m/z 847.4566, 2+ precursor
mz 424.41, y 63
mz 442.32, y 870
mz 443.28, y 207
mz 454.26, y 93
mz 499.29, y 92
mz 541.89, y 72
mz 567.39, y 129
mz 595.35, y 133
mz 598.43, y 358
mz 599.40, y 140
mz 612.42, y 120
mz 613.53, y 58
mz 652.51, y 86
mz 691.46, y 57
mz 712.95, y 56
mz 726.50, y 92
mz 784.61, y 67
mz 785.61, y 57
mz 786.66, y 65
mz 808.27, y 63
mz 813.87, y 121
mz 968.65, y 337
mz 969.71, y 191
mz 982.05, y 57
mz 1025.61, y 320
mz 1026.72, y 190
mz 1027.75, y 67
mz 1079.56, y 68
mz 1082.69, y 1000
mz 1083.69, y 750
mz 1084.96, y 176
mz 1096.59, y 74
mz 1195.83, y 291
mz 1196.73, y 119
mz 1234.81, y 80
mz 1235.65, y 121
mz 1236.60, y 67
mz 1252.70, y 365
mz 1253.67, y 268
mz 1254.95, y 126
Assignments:
  442.32 y4
  598.43 y6
  784.61 y7
  968.65 y9
  1025.61 y10
  1082.69 y11
  541.89 y11^2+
  1195.83 y12
  499.29 b5
  612.42 b6
  726.50 b8
  1096.59 b11
  1252.70 b13
  424.41 y4-H2O
  595.35 b6-NH3
  652.51 b7-NH3
  1079.56 b11-NH3
  1235.65 b13-NH3
  443.28 y4 iso1
  599.40 y6 iso1
  613.53 b6 iso1
  969.71 y9 iso1
  1026.72 y10 iso1
  1083.69 y11 iso1
  1196.73 y12 iso1
  1236.60 b13-NH3 iso1
  1253.67 b13 iso1
Suggested sequence: DGVNLLGGPSWGVPLGR
Certainty: 90%
Close rivals: none
PTMs: none | Monoisotopic mass: 1692.8948 Da | Share of listed intensity explained: 85% | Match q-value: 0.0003 | Order not shown by the fragments: D1-L5, P9-S10, G12-V13, P14-R17

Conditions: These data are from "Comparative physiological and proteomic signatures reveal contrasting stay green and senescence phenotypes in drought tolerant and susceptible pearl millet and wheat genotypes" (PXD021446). Species in the dataset: Triticum aestivum and [Pennisetum] glaucum subsp. monodii. SDS/phenol protein extraction, SDS-PAGE pre-fractionation, in-gel trypsin digestion; 1 µg peptides on EASY-Spray C18 50 cm column, 90 min gradient, nESI-MS/MS on LTQ Orbitrap Elite, top-20 CID data-dependent acquisition; NSAF label-free quantification. Sample conditions: extract: total protein, SDS-PAGE pre-fractionated, in-gel tryptic digest. Protein cleavage by trypsin. Which instrument and fragmentation? LTQ Orbitrap Elite and CID. Expect fragment mass errors of up to 0.5 m/z.